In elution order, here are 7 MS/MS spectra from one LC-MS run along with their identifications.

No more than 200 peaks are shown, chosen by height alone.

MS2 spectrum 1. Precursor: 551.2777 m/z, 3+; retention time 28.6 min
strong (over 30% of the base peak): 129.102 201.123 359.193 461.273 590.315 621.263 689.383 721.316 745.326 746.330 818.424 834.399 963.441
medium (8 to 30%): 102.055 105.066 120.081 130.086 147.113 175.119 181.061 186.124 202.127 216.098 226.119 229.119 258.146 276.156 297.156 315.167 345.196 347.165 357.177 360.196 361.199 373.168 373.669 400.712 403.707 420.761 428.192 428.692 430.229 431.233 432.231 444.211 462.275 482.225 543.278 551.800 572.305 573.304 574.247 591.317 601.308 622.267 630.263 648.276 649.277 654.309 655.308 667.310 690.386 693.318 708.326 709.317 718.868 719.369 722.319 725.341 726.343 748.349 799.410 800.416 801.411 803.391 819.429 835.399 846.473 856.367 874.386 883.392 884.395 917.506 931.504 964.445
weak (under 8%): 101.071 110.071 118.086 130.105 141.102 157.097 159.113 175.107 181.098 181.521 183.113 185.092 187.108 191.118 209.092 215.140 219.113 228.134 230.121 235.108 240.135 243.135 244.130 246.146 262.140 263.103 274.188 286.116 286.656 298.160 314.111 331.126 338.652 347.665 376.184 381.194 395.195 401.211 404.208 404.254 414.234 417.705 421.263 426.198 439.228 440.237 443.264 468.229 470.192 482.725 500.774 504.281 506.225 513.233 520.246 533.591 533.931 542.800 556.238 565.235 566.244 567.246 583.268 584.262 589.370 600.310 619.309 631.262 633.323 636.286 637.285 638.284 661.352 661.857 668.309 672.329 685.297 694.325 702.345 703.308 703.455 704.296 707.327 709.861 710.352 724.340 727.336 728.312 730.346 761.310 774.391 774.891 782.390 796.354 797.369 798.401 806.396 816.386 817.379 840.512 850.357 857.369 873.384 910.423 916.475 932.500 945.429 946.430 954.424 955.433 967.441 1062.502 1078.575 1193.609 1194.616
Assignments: 201.123 [int(EV-CO)]; 590.315 [y5]; 689.383 [y6]; 721.316 [b6]; 818.424 [y7]; 461.273 [y4]; 129.102 [y1-H2O]; 963.441 [b8]; 834.399 [b7]; 120.081 [imm. F]; 722.319 [b6 isotope]; 229.119 [int(EV)]; 591.317 [y5 isotope]; 186.124 [int(GK)]; 800.416 [y7-H2O]; 572.305 [y5-H2O]; 690.386 [y6 isotope]; 819.429 [y7 isotope]; 718.868 [y12 2+]; 574.247 [b5]; 719.369 [y12 2+ isotope]; 216.098 [b2]; 964.445 [b8 isotope]; 444.211 [int(EGKE)]; 400.712 [y7-H2O 2+]; 835.399 [b7 isotope]; 147.113 [y1]; 345.196 [y6 2+]; 276.156 [y2]; 202.127 [int(EV-CO) isotope]; 102.055 [imm. E]; 297.156 [int(EGK-H2O)]; 693.318 [a6]; 130.086 [y1-NH3]; 258.146 [y2-H2O]; 931.504 [y8]; 462.275 [y4 isotope]; 573.304 [y5-H2O isotope]; 315.167 [int(EGK)]; 482.225 [b8 2+]; 101.071 [imm. Q]; 710.352 [y12-NH3 2+]; 286.656 [y5-H2O 2+]; 244.130 [int(DK)]; 703.308 [b6-H2O]; 774.391 [y13-NH3 2+]; 401.211 [y7-H2O 2+ isotope]; 417.705 [b7 2+]; 506.225 [int(DKDF)]; 932.500 [y8 isotope]; 661.352 [y11 2+]; 331.126 [b3]; 816.386 [b7-H2O]; 661.857 [y11 2+ isotope]; 404.254 [y3]; 709.861 [y12-H2O 2+]; 946.430 [b8-H2O isotope]; 556.238 [b5-H2O]; 774.891 [y13-NH3 2+ isotope]; 235.108 [int(DF-CO)]; 243.135 [int(LE)]; 1193.609 [y10]; 945.429 [b8-H2O]; 130.105 [y1-H2O isotope]; 1078.575 [y9]; 482.725 [b8 2+ isotope]; 215.140 [int(LE-CO)]; 414.234 [int(VEGK)]; 443.264 [y4-H2O]; 230.121 [int(EV) isotope]; 298.160 [int(EGK-H2O) isotope]; 1194.616 [y10 isotope]; 694.325 [a6 isotope]; 504.281 [int(KDFL)]; 376.184 [int(DFL)]; 1062.502 [b9]; 263.103 [int(DF)]
Plausible peptides:
- SQDKDFLEVEGKEK - 0.99
Elemental formula: C71H114N18O27
Error: +0.7 ppm

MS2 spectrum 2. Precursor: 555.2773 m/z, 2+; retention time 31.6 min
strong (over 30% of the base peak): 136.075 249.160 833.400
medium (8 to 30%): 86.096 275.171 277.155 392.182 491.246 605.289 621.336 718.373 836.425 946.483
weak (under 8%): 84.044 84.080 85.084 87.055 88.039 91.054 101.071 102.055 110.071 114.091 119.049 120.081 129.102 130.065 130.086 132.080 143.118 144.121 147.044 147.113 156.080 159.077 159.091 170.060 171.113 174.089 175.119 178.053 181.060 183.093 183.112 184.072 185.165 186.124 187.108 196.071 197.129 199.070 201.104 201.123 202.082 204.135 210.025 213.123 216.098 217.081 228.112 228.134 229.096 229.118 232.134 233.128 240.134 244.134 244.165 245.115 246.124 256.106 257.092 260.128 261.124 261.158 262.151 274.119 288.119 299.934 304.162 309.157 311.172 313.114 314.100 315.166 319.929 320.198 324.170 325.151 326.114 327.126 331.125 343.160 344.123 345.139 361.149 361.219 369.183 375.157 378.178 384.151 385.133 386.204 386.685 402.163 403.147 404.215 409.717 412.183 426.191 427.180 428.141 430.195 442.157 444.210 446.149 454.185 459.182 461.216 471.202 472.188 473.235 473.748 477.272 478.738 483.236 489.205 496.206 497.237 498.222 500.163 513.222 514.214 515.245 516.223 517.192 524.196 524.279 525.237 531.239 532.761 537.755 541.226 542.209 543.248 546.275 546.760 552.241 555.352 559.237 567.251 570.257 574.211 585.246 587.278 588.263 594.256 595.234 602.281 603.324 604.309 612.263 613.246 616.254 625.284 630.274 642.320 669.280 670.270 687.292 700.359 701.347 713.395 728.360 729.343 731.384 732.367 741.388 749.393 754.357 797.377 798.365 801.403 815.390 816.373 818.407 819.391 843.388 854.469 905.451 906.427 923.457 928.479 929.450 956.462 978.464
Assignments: 833.400 [y8]; 249.160 [a2]; 136.075 [imm. Y]; 605.289 [y6]; 718.373 [y7]; 86.096 [imm. L/I]; 275.171 [y3]; 392.182 [b3]; 946.483 [y9]; 277.155 [b2]; 491.246 [y5]; 204.135 [y2]; 201.123 [int(ID-CO)]; 404.215 [y4]; 129.102 [y1-H2O]; 343.160 [int(DIN)]; 815.390 [y8-H2O]; 816.373 [y8-NH3]; 229.118 [int(ID)]; 588.263 [y6-NH3]; 84.080 [imm. K-NH3]; 402.163 [int(NSEA)]; 430.195 [int(DINS)]; 147.113 [y1]; 202.082 [int(NS)]; 331.125 [int(NSE)]; 386.204 [y4-H2O]; 130.086 [y1-NH3]; 313.114 [int(NSE-H2O)]; 186.124 [y2-H2O]; 84.044 [imm. E-H2O]; 587.278 [y6-H2O]; 246.124 [y5 2+]; 473.235 [y5-H2O]; 184.072 [int(NS-H2O)]; 288.119 [int(SEA)]; 602.281 [b5-NH3]; 701.347 [y7-NH3]; 546.760 [parent-NH3 2+]; 174.089 [int(NS-CO)]; 228.134 [int(IN)]; 928.479 [y9-H2O]; 217.081 [int(SE)]; 700.359 [y7-H2O]; 906.427 [b8]; 102.055 [imm. E]; 444.210 [int(INSE)]; 929.450 [y9-NH3]; 473.748 [y9 2+]; 546.275 [parent-H2O 2+]; 187.108 [y2-NH3]; 315.166 [int(INS)]; 345.139 [int(SEAG)]; 87.055 [imm. N]; 199.070 [int(SE-H2O)]; 88.039 [imm. D]; 85.084 [imm. K-NH3 isotope]
Plausible peptides:
- YIDINSEAGK - 0.99
Elemental formula: C48H76N12O18
Error: -0.0 ppm

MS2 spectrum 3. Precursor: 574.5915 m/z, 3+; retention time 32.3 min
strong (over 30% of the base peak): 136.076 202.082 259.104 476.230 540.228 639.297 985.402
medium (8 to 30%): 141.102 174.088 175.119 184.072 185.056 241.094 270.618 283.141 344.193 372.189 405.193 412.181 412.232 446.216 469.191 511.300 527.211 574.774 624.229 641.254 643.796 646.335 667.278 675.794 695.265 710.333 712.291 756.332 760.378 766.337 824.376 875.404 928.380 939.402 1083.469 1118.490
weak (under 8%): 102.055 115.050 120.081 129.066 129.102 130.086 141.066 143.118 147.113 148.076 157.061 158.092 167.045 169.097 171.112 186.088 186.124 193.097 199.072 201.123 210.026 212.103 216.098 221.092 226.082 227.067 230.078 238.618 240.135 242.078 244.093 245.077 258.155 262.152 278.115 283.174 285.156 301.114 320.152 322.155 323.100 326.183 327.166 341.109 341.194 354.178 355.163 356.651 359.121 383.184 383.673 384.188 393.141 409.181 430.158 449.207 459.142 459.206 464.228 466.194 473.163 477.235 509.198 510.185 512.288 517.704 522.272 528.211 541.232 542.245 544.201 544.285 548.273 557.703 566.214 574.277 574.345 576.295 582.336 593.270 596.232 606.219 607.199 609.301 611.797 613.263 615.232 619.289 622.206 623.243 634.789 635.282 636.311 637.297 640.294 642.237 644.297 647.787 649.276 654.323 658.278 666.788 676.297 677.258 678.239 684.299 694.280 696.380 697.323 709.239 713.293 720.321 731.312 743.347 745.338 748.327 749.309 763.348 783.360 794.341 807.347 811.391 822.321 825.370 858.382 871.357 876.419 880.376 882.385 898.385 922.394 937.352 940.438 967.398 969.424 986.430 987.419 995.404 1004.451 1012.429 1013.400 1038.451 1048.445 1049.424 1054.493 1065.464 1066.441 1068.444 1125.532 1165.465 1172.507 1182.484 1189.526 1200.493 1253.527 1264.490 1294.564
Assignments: 540.228 [y4]; 476.230 [y4-CH4SO]; 202.082 [b2]; 259.104 [b3]; 639.297 [y5]; 527.211 [int(PANED)]; 372.189 [b4]; 675.794 [y12 2+]; 283.141 [int(PAN)]; 643.796 [y12-CH4SO 2+]; 646.335 [y6-CH4SO]; 710.333 [y6]; 469.191 [y3]; 760.378 [y7-CH4SO]; 641.254 [int(PANEDN)]; 344.193 [a4]; 824.376 [y7]; 875.404 [y8-CH4SO]; 185.056 [b2-NH3]; 939.402 [y8]; 241.094 [b3-H2O]; 174.088 [a2]; 667.278 [y12-NH3 2+]; 412.181 [int(PANE)]; 405.193 [y3-CH4SO]; 766.337 [b8-NH3]; 184.072 [b2-H2O]; 141.102 [int(PA-CO)]; 1083.469 [b11]; 175.119 [y1]; 1118.490 [y10-CH4SO]; 270.618 [y4 2+]; 169.097 [int(PA)]; 1182.484 [y10]; 898.385 [b9]; 320.152 [y5 2+]; 1012.429 [b10]; 322.155 [y2]; 242.078 [b3-NH3]; 1066.441 [b11-NH3]; 1004.451 [y9-CH4SO]; 143.118 [int(GL-CO)]; 783.360 [b8]; 244.093 [int(NE)]; 1068.444 [y9]; 355.163 [b4-NH3]; 1189.526 [y11-CH4SO]; 359.121 [int(NED)]; 637.297 [b7-NH3]; 666.788 [y12-H2O 2+]; 654.323 [b7]; 354.178 [b4-H2O]; 230.078 [int(DN)]; 541.232 [y4 isotope]; 341.109 [int(NED-H2O)]; 1253.527 [y11]; 640.294 [y5 isotope]; 226.082 [int(NE-H2O)]; 258.155 [y2-CH4SO]; 995.404 [b10-NH3]; 227.067 [int(ED-H2O)]; 186.088 [int(AN)]; 158.092 [y1-NH3]; 477.235 [y4-CH4SO isotope]; 1065.464 [b11-H2O]; 807.347 [y7-NH3]; 473.163 [int(NEDN)]; 880.376 [b9-H2O]; 171.112 [int(GL)]; 430.158 [int(ANED)]; 216.098 [int(NE-CO)]; 528.211 [int(PANED) isotope]; 102.055 [imm. E]; 636.311 [b7-H2O]; 238.618 [y4-CH4SO 2+]; 301.114 [int(DNA)]; 676.297 [y12 2+ isotope]; 285.156 [int(NAV)]; 644.297 [y12-CH4SO 2+ isotope]; 1165.465 [y10-NH3]; 522.272 [b6-H2O]; 245.077 [int(ED)]
Plausible peptides:
- NSGLPANEDNAVAM[Oxidation]M[Oxidation]R - 0.99
Elemental formula: C67H112N22O27S2
Error: +1.0 ppm

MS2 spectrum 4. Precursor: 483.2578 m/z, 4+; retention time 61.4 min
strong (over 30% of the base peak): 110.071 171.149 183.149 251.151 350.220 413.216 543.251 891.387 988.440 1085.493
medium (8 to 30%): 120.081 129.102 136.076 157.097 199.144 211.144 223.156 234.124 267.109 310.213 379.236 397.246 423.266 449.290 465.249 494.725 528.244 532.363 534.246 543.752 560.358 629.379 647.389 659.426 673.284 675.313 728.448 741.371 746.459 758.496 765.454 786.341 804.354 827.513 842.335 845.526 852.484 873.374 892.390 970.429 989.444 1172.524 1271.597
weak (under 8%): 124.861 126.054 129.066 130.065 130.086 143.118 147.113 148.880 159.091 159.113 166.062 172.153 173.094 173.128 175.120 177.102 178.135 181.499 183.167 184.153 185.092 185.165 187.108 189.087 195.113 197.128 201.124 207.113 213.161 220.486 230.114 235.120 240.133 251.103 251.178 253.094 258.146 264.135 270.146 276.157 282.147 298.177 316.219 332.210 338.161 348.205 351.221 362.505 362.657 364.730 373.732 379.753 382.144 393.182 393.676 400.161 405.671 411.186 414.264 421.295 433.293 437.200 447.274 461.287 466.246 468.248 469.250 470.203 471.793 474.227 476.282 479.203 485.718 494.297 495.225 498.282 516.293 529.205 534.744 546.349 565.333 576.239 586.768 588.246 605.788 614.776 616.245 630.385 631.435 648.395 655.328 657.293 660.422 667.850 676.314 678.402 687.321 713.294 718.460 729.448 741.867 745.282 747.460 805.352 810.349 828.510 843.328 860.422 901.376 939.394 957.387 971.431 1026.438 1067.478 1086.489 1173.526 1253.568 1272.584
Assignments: 988.440 [y8]; 543.251 [y9 2+]; 171.149 [a2]; 891.387 [y7]; 251.151 [int(LH)]; 183.149 [int(PI-CO)]; 1085.493 [y9]; 110.071 [imm. H]; 350.220 [int(VLH)]; 413.216 [y3]; 675.313 [y5]; 989.444 [y8 isotope]; 659.426 [b6]; 970.429 [y8-H2O]; 120.081 [imm. F]; 804.354 [y6]; 494.725 [y8 2+]; 211.144 [int(PI)]; 543.752 [y9 2+ isotope]; 1172.524 [y10]; 397.246 [int(PIVS)]; 534.246 [y9-H2O 2+]; 199.144 [b2]; 129.102 [y1-H2O]; 528.244 [y4]; 827.513 [b8-H2O]; 1271.597 [y11]; 157.097 [int(SP-CO)]; 845.526 [b8]; 223.156 [int(LH-CO)]; 873.374 [y7-H2O]; 310.213 [int(PIV)]; 741.371 [y13 2+]; 758.496 [b7]; 892.390 [y7 isotope]; 449.290 [b4]; 267.109 [int(HE)]; 673.284 [int(PPSEFD)]; 423.266 [b8 2+]; 786.341 [y6-H2O]; 147.113 [y1]; 534.744 [y9-H2O 2+ isotope]; 1086.489 [y9 isotope]; 1067.478 [y9-H2O]; 1173.526 [y10 isotope]; 159.113 [int(VS-CO)]; 586.768 [y10 2+]; 414.264 [b8-H2O 2+]; 338.161 [y5 2+]; 713.294 [int(PSEFDH)]; 494.297 [int(PIVSP)]; 264.135 [int(SPP-H2O)]; 258.146 [y2-H2O]; 421.295 [a4]; 461.287 [int(LHPI)]; 130.086 [y1-NH3]; 676.314 [y5 isotope]; 485.718 [y8-H2O 2+]; 185.165 [int(VL-CO)]; 400.161 [int(FDH)]; 495.225 [y8 2+ isotope]; 185.092 [int(SP)]; 471.793 [b9 2+]; 282.147 [int(SPP)]; 348.205 [int(LHP)]; 253.094 [int(DH)]; 529.205 [int(EFDH)]; 235.120 [int(HP)]; 393.676 [y6-H2O 2+]; 971.431 [y8-H2O isotope]; 741.867 [y13 2+ isotope]; 631.435 [a6]; 276.157 [y2]; 447.274 [int(VLHP)]; 805.352 [y6 isotope]; 351.221 [int(VLH) isotope]; 828.510 [b8-H2O isotope]; 187.108 [int(VS)]; 362.505 [y9 3+]; 172.153 [a2 isotope]; 379.753 [b7 2+]; 411.186 [int(PPSE)]; 207.113 [y3 2+]; 184.153 [int(PI-CO) isotope]; 195.113 [int(PP)]; 213.161 [int(VL)]
Plausible peptides:
- VVLHPIVSPPSEFDHEK - 0.99
Elemental formula: C89H136N22O26
Error: +1.3 ppm

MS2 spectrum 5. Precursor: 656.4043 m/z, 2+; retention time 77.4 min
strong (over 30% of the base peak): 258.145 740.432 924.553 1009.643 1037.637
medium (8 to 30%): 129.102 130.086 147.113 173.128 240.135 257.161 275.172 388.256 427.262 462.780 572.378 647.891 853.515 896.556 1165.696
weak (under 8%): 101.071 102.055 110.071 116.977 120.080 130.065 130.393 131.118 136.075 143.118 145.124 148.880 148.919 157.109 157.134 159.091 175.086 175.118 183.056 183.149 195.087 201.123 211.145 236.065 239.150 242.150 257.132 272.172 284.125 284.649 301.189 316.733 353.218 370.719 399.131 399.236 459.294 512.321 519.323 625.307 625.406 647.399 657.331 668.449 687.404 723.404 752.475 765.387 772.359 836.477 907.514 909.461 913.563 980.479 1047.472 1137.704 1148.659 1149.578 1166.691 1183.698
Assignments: 924.553 [b8]; 740.432 [b6]; 1037.637 [b9]; 1009.643 [a9]; 258.145 [y2-NH3]; 647.891 [parent-NH3 2+]; 275.172 [y2]; 853.515 [b7]; 257.161 [y2-H2O]; 1165.696 [b10]; 129.102 [y1-H2O]; 147.113 [y1]; 572.378 [y5]; 130.086 [y1-NH3]; 896.556 [a8]; 388.256 [y3]; 462.780 [b8 2+]; 427.262 [b7 2+]; 242.150 [int(IQ)]; 625.406 [b5]; 370.719 [b6 2+]; 101.071 [imm. Q]; 723.404 [b6-NH3]; 512.321 [b4]; 399.236 [b3]; 1137.704 [a10]; 459.294 [y4]; 1166.691 [b10 isotope]; 647.399 [parent-H2O 2+]; 687.404 [y6]; 102.055 [imm. E]; 519.323 [b9 2+]
Plausible peptides:
- RLELIDLAIQK - 0.99
Elemental formula: C59H106N16O17
Error: +1.4 ppm

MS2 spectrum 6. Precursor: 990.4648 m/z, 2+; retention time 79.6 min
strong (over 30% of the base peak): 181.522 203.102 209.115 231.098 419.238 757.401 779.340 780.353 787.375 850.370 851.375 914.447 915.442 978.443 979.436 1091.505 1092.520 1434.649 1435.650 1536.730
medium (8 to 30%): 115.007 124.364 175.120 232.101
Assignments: 231.098 [b2]; 850.370 [y7]; 1091.505 [y9]; 978.443 [y8]; 779.340 [y6]; 1434.649 [y12]; 203.102 [a2]; 851.375 [y7 isotope]; 1435.650 [y12 isotope]; 175.120 [y1]; 232.101 [b2 isotope]
Plausible peptides:
- TEITTDDLLQAAQM[Oxidation]EER - 0.90
Elemental formula: C80H134N22O34S
Error: -0.2 ppm

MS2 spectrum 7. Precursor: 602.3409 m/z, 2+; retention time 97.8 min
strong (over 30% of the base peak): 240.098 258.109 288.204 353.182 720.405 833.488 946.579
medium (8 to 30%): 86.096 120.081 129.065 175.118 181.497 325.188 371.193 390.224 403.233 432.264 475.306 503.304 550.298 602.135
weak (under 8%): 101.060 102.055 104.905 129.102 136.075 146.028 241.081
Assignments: 720.405 [y6]; 833.488 [y7]; 946.579 [y8]; 288.204 [y2]; 240.098 [b2-H2O]; 353.182 [b3-H2O]; 258.109 [b2]; 120.081 [imm. F]; 86.096 [imm. L/I]; 550.298 [y4]; 371.193 [b3]; 175.118 [y1]; 403.233 [y3]; 241.081 [b2-NH3]; 102.055 [a1]
Plausible peptides:
- EQILGIFDLR - 0.99
Elemental formula: C55H90N14O16
Error: +1.1 ppm

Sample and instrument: Derived from Lathyrus oleraceus. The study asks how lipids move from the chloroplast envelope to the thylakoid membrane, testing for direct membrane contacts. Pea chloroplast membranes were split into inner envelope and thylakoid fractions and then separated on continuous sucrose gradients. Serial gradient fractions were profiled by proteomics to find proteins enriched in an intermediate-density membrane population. The sample: material: chloroplast membrane fraction; extract: sucrose gradient membrane fraction, in-gel tryptic digest. The sample was digested using trypsin. Spectra from Orbitrap Eclipse.